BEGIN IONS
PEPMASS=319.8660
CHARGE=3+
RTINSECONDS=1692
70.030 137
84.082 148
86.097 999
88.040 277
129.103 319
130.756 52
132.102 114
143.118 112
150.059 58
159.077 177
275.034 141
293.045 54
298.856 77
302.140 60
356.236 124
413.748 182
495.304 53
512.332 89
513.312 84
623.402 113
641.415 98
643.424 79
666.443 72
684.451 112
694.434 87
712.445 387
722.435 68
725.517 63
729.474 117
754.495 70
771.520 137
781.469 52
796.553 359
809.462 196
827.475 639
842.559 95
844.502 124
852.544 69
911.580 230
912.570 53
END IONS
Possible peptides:
#1 DAKKRINL (very strong)
Mods: none | Calculated monoisotopic mass: 956.5767 Da | Matched intensity: 49% | Bonds covered: 5 of 7 | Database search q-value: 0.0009
Peak annotations:
imm(L/I): 86.097
b6: 712.445
a1: 88.040
b7-17: 809.462
b7^2+: 413.748
a2: 159.077
imm(K-17): 84.082
y6: 771.520
y1: 132.102
a6: 684.451
y7: 842.559
internal-KRIN: 512.332
b6-18: 694.434
y5: 643.424
y6-17: 754.495

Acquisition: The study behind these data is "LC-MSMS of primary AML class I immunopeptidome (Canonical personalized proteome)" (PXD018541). Derived from Homo sapiens. The study sought tumor-specific antigens for an anti-leukemia vaccine by deep profiling of MHC class I-presented peptides from primary acute myeloid leukemia samples of 19 patients. Immunopeptidomes were searched against personalized canonical proteomes derived from each patient's RNA sequencing. One patient sample was expanded as a xenograft tumor in immunodeficient mice. Recorded for this sample: material: leukemic blasts; clinical group: acute myeloid leukemia; extract: MHC class I peptides. Was there a digestion step? No, the peptides were measured without protease treatment. Instrument = Q Exactive HF.